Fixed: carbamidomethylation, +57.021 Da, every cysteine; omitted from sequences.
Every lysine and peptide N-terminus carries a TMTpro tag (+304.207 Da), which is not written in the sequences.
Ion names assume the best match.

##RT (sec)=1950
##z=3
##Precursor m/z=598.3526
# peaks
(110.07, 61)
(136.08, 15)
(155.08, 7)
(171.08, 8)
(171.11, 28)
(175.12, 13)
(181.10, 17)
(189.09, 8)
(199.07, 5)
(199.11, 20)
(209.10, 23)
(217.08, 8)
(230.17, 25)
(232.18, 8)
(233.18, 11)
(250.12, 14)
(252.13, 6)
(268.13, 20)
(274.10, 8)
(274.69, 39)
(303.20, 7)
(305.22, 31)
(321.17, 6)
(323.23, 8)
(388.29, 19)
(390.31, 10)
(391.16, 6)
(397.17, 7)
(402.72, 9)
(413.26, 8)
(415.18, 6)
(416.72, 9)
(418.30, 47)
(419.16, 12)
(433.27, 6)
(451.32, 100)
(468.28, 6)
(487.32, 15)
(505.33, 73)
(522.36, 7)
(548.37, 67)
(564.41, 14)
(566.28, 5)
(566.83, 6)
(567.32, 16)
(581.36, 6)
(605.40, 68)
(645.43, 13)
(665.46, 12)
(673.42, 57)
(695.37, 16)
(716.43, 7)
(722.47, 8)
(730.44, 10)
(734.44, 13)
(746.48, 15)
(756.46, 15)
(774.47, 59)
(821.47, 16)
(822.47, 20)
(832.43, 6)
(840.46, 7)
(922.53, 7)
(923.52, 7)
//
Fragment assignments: y1 +K = 451.32; y2 +P = 548.37; y2++ = 274.69; y3 +G = 605.40; y3++ = 303.20; y4 +E = 734.44; y5 +S = 821.47; y6 +T = 922.53; b1 +L = 418.30; b2 +S = 505.33; b4 +PA = 673.42; b5 +T = 774.47; y4-H2O = 716.43; b2-H2O = 487.32; b5-H2O = 756.46; a1 = 390.31; a4 = 645.43; a5 = 746.48; int(GP) = 155.08; int(TS-H2O) = 171.08; int(TP-CO) = 171.11; int(TP-H2O) = 181.10; int(TS) = 189.09; int(SE-H2O) = 199.07; int(TP) = 199.11; int(SE) = 217.08; int(SEG) = 274.10; int(PTSE) = 415.18; whole tag = 305.22
First choice: LSPATPTSEGPK - 0.90
Mods: only the fixed ones | Elemental formula: C67[13C]14H135N15[15N]4O25 | Intensity explained: 64% | Bond coverage: 10 of 11 | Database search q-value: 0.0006 | From protein: Zinc finger protein 687 (ZNF687, Q8N1G0) | Protein's organism: Homo sapiens | Observed mass: 1792.036 Da

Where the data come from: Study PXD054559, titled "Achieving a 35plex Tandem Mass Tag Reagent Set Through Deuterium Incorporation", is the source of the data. Biological source: Homo sapiens. Recorded for this sample: material: cells. Protein digestion was performed with trypsin. Peptide fragmentation: HCD.